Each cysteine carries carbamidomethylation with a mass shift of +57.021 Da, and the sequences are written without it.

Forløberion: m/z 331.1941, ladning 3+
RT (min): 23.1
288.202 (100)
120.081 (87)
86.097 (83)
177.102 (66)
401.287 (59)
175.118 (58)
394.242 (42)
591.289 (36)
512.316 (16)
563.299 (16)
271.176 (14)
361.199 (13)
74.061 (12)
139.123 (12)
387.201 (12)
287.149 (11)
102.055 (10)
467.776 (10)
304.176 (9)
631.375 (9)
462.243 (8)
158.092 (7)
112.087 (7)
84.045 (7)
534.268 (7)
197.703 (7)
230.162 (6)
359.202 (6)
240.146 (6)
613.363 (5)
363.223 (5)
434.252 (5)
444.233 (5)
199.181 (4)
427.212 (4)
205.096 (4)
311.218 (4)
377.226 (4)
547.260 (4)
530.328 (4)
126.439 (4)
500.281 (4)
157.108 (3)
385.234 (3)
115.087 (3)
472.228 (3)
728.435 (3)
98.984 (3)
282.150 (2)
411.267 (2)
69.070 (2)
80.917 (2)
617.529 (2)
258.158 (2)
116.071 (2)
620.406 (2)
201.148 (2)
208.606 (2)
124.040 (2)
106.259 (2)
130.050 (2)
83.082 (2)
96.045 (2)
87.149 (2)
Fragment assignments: y2+ = 288.20 | immonium F = 120.08 | immonium L/I = 86.10 | a2+ = 177.10 | y3+ = 401.29 | y1+ = 175.12 | y6++ = 394.24 | b5+ = 591.29 | y4-H2O+ = 512.32 | y2-NH3+ = 271.18 | b3+ = 361.20 | immonium T = 74.06 | immonium E = 102.06 | y7++ = 467.78 | internal-FR = 304.18 | y5+ = 631.38 | b4+ = 462.24 | y1-NH3+ = 158.09 | immonium R-NH3 = 112.09 | immonium E-H2O = 84.05 | internal-FRTE = 534.27 | internal-RT-CO = 230.16 | internal-RT-H2O = 240.15 | y5-H2O+ = 613.36 | a4+ = 434.25 | b4-H2O+ = 444.23 | b2+ = 205.10 | y4+ = 530.33 | internal-RTEI = 500.28 | y1-H2O+ = 157.11 | y6-H2O++ = 385.23 | internal-RT = 258.16 | y3++ = 201.15
Ranking:
* GFRTEILR: 0.99
Chemical formula: C44H74N14O12; Backbone bonds with an ion: 7 of 7; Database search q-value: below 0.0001; Source protein: 26S proteasome regulatory subunit RPN2 (SMACR_08623, A0A8S8ZDR2); Residues whose order the peaks leave open: none

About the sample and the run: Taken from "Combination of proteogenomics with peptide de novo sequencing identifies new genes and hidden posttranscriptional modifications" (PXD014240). organism=Sordaria macrospora. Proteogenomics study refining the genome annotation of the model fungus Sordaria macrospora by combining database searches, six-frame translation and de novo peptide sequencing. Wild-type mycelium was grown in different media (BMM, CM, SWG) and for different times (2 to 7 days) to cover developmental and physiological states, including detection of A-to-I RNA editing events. Sample conditions: strain: R19027 (wild type); genotype: wild type; genome: PRJNA391581; material: mycelium; time: 7 days; medium: BMM liquid medium; method: trypsin digestion, pH 8. Digested with trypsin.